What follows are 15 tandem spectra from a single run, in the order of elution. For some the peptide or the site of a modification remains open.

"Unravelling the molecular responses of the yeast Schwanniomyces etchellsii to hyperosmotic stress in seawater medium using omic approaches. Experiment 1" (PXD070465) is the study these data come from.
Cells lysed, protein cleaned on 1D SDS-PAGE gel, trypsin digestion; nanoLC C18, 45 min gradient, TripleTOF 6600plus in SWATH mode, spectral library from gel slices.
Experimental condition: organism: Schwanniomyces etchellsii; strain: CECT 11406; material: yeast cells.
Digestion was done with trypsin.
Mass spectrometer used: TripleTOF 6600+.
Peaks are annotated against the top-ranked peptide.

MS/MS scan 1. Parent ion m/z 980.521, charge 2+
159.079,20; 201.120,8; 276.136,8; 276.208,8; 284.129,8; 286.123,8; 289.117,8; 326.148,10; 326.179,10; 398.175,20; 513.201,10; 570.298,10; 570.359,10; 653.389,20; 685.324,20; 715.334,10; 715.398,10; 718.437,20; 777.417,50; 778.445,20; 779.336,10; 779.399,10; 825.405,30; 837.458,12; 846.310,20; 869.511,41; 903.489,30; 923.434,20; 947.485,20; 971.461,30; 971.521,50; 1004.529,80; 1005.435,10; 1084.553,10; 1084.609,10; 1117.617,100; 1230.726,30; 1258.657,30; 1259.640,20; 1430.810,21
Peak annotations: y7 at 718.437; y11 at 1004.529; y12 at 1117.617; y13 at 1230.726; y15 at 1430.810; b2 at 159.079; b6-NH3 at 513.201; b9-H2O at 825.405; parent-H2O++ at 971.521; TV internal at 201.120
Candidates:
1. SAEAGNTVIIGGGDTATVAKK, probability 0.90
Molecular formula: C82H142N24O31; Backbone bonds with an ion: 6 of 20

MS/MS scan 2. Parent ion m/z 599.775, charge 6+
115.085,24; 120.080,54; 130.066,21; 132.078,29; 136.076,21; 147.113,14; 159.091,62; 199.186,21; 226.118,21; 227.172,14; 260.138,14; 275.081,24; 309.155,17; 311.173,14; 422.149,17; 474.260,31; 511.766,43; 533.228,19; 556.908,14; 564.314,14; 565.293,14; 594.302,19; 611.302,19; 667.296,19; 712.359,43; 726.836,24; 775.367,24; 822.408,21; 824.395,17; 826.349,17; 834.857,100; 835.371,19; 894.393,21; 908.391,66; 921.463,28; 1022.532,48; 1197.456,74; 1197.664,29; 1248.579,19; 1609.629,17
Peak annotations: y1 at 147.113; y4 at 474.260; y6 at 712.359; y9 at 1022.532; y9++ at 511.766; y12++ at 726.836; b2 at 275.081; b3 at 422.149; b13+++ at 533.228; b14++ at 834.857; b14+++ at 556.908; b15++ at 908.391; y11-H2O at 1248.579; b14-NH3++ at 826.349; PQ internal at 226.118; PNV internal at 311.173; Imm-F at 120.080; Imm-Y at 136.076; Imm-W at 159.091
Candidates:
1. NC(cam)FPHHGYIHNYGAFPQTWEDPNVTHPETK, probability 0.90
Molecular formula: C163H221N45O47S; Backbone bonds with an ion: 10 of 29

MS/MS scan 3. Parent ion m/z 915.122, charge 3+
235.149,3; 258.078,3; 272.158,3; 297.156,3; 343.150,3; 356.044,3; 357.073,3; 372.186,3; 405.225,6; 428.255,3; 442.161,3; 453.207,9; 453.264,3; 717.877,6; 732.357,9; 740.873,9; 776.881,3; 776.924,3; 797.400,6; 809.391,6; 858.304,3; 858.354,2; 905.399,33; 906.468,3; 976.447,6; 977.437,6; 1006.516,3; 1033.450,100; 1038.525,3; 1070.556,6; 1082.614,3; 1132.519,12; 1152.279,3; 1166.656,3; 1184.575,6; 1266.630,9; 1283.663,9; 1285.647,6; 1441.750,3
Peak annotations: y3 at 405.225; y8 at 905.399; y8++ at 453.207; y9 at 976.447; y10 at 1033.450; y11 at 1132.519; b4 at 372.186; b10 at 1070.556; b11 at 1184.575; b12 at 1283.663; b14 at 1441.750; b12-NH3 at 1266.630; b15-H2O++ at 740.873; b16-H2O++ at 797.400; GAPA internal at 297.156
Candidates:
1. NVGTLDKNDINVGTGLVGAPAC(cam)GDVMR, probability 0.90
Molecular formula: C113H191N35O40S2; Backbone bonds with an ion: 10 of 26

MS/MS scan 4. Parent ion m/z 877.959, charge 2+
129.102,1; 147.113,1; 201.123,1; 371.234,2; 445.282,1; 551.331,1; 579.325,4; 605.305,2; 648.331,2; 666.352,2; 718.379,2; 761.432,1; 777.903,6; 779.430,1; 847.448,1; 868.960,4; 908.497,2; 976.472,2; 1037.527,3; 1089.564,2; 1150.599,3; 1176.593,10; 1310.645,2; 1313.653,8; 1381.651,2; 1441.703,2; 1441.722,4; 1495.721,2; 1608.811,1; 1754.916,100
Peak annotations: y1 at 147.113; y5 at 579.325; y6 at 666.352; y7 at 779.430; b8 at 847.448; b9 at 976.472; b10 at 1089.564; b11 at 1176.593; b15 at 1608.811; y1-H2O at 129.102; y2-NH3 at 201.123; y6-H2O at 648.331; y7-H2O at 761.432; parent-H2O++ at 868.960; parent at 1754.916
Candidates:
1. RVGGFSDKEISDVFAK, probability 0.90
Molecular formula: C78H123N21O25; Backbone bonds with an ion: 5 of 15

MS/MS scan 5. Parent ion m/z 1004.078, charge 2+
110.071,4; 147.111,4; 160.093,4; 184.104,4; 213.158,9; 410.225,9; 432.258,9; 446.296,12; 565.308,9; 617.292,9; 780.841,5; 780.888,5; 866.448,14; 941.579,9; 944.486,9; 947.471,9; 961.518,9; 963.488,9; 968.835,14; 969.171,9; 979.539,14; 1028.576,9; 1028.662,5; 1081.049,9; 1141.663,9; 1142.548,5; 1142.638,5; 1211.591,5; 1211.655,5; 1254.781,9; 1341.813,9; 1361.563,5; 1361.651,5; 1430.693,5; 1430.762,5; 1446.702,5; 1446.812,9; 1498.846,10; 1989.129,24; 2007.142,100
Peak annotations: y1 at 147.111; y4 at 446.296; y9 at 941.579; y10 at 1028.576; y11 at 1141.663; y12 at 1254.781; y13 at 1341.813; b2 at 213.158; b5 at 565.308; b9 at 979.539; b14 at 1446.812; parent at 2007.142; Imm-H at 110.071
Candidates:
1. IVSQHTSLLSPLAVDSVLK, probability 0.99
Molecular formula: C90H155N23O28; Backbone bonds with an ion: 10 of 18

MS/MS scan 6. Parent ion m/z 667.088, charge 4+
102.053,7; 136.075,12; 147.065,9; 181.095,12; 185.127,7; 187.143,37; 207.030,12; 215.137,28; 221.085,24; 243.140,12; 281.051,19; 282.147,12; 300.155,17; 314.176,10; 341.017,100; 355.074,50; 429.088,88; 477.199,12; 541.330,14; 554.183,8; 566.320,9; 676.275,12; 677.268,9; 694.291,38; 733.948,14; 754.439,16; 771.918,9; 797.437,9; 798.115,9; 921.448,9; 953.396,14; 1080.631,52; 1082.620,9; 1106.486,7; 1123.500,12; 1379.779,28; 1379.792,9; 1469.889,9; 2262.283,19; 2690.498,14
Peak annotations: y9 at 1080.631; y12 at 1379.779; y13++ at 771.918; b6 at 694.291; b8 at 953.396; b8++ at 477.199; b10 at 1123.500; b6-H2O at 676.275; b6-NH3 at 677.268; PTT-H2O internal at 282.147; PTT internal at 300.155; Imm-Y at 136.075
Candidates:
1. QHQDANMQVAYPTTPANLFHLLR, probability 0.60

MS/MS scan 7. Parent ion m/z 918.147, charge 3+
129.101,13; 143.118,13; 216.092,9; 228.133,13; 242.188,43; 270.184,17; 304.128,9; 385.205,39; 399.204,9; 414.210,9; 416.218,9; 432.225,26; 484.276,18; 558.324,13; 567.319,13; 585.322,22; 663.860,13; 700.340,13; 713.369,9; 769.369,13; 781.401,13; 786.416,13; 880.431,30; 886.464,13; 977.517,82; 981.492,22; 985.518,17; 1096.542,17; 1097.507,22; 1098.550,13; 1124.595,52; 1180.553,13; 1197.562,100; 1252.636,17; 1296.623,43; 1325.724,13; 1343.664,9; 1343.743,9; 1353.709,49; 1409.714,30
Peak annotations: y8 at 880.431; y9 at 981.492; y11 at 1197.562; y12 at 1296.623; y13 at 1409.714; b4 at 416.218; b9 at 985.518; b13 at 1343.743; b17++ at 886.464; y1-H2O at 129.101; y11-NH3 at 1180.553; b7-NH3 at 769.369; b13-H2O at 1325.724; b13-NH3++ at 663.860; LEQL internal at 484.276
Candidates:
1. TNSLEQLKATGTVIVTDTGEFESIAK, probability 0.90
Molecular formula: C119H198N30O44; Backbone bonds with an ion: 7 of 25

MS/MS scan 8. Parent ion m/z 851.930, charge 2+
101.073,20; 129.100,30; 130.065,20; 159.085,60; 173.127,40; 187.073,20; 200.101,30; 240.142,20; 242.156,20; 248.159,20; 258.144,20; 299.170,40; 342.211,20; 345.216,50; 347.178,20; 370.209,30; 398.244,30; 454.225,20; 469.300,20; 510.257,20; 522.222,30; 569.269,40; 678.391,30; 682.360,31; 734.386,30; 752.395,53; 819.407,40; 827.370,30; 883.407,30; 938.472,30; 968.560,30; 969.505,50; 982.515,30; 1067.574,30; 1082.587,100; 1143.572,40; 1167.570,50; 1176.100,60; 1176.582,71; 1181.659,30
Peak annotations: y2 at 248.159; y9 at 969.505; y10 at 1082.587; y11 at 1181.659; b5 at 522.222; b7 at 734.386
Candidates:
1. SGVDYVIESTGVFTTK, probability 0.90
Molecular formula: C76H119N17O27; Backbone bonds with an ion: 4 of 15

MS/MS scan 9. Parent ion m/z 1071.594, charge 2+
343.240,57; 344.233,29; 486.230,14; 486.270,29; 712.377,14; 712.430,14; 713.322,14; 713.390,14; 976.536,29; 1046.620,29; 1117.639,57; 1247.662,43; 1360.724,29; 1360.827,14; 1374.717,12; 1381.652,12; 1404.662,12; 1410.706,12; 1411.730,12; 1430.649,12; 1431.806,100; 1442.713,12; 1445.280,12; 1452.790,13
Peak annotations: y3 at 343.240; y10 at 1117.639; b14 at 1410.706
Candidates:
1. AIQTANIALEAADQLYIPVK, probability 0.60

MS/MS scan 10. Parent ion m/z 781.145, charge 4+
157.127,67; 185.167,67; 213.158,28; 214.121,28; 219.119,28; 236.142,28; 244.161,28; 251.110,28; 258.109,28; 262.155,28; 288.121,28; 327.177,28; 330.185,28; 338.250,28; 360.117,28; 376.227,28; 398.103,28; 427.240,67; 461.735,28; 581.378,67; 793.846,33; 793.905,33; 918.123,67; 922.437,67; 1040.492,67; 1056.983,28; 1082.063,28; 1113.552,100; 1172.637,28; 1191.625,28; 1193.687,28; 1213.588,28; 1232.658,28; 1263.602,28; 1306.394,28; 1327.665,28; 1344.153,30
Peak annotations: y8 at 922.437; y18++ at 1056.983; y19++ at 1113.552; y21++ at 1213.588; y23++ at 1327.665; b2 at 213.158; b6 at 581.378; b12-H2O at 1193.687; a2 at 185.167
Candidates:
1. VLGTPIDTVITTEDRELFAQAM(ox)EEIGEK, probability 0.60

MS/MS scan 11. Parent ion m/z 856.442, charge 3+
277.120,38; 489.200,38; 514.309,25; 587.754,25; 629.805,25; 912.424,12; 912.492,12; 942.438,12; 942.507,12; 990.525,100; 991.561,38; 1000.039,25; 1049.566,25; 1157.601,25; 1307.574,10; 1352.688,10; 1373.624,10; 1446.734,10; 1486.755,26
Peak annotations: y11++ at 629.805; y12 at 1373.624; y13 at 1486.755; y18++ at 990.525; b4 at 489.200
Candidates:
1. (pyro)-QTFEVPGLLIIDTPGHESFTNLR, probability 0.60

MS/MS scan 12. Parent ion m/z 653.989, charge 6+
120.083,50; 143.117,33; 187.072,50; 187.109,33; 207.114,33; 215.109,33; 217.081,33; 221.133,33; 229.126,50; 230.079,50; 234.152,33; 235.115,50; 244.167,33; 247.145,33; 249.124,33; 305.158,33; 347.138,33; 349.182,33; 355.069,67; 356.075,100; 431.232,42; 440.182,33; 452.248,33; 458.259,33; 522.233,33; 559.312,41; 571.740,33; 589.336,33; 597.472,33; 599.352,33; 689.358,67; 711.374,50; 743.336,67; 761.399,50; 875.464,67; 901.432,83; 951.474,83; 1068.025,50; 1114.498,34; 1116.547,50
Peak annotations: y4 at 452.248; y10 at 1114.498; y16++ at 901.432; y19++ at 1068.025; y20++ at 1116.547; b2 at 249.124; b6 at 589.336; a2 at 221.133; PSFV internal at 431.232; Imm-F at 120.083
Candidates:
1. FTGAVLDGLAGENDVVEPSFVDSPLFKDEGVDFFASK, probability 0.60

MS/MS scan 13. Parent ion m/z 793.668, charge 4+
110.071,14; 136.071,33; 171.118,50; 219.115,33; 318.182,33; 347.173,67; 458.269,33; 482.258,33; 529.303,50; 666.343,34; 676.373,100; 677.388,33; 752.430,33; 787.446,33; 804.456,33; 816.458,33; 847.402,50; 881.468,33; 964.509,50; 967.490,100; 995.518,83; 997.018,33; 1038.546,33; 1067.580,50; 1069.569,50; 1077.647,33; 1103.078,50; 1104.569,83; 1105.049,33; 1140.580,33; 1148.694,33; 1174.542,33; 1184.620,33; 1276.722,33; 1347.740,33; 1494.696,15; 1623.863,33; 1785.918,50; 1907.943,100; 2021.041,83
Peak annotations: y4 at 458.269; y5 at 529.303; y6 at 676.373; y8 at 967.490; y9 at 1038.546; y14++ at 804.456; b16 at 1907.943; b17 at 2021.041; b18++ at 1067.580; b19++ at 1103.078; b20++ at 1184.620; Imm-H at 110.071
Candidates:
1. MRPEIEQELSHTLLTELLAYQFASPVR, probability 0.90
Molecular formula: C142H227N37O43S; Backbone bonds with an ion: 9 of 26

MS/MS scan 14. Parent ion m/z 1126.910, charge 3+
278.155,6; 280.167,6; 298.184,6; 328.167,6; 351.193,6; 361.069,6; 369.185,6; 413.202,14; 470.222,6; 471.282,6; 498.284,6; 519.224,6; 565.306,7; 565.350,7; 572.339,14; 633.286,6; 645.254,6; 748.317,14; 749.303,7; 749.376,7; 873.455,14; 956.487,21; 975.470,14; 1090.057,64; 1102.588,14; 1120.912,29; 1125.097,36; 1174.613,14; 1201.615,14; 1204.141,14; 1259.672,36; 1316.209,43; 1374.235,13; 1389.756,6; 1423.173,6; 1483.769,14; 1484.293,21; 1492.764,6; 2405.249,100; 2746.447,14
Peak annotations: y21++ at 1125.097; y22++ at 1174.613; y23 at 2405.249; y24++ at 1259.672; y25++ at 1316.209; y26 at 2746.447; y28++ at 1483.769; b4 at 413.202; b5 at 470.222; b6 at 633.286; b7 at 748.317; b12 at 1201.615; b3-H2O at 280.167; b9-H2O at 956.487; parent-H2O+++ at 1120.912
Candidates:
1. TPVDGYDLLGVAPYAGTLGNLWFDRDLGIGGR, probability 0.90
Molecular formula: C154H232N40O46; Backbone bonds with an ion: 9 of 31

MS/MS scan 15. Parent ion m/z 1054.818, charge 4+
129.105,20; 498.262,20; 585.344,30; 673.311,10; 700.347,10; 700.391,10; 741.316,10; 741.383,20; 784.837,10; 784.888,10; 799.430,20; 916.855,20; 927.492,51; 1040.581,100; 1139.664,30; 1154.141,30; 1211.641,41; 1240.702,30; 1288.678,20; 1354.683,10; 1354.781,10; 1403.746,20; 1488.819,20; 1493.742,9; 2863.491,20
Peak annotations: y5 at 585.344; y7 at 799.430; y8 at 927.492; y9 at 1040.581; y10 at 1139.664; y11 at 1240.702; b6 at 673.311; b21++ at 1154.141; b22++ at 1211.641; b26++ at 1403.746; b27 at 2863.491; b28++ at 1488.819
Candidates:
1. DDVSQKVQALQLGLALRDEVQDLEAAGITVIQVDEPAIR, probability 0.90
Molecular formula: C182H307N51O63; Backbone bonds with an ion: 11 of 38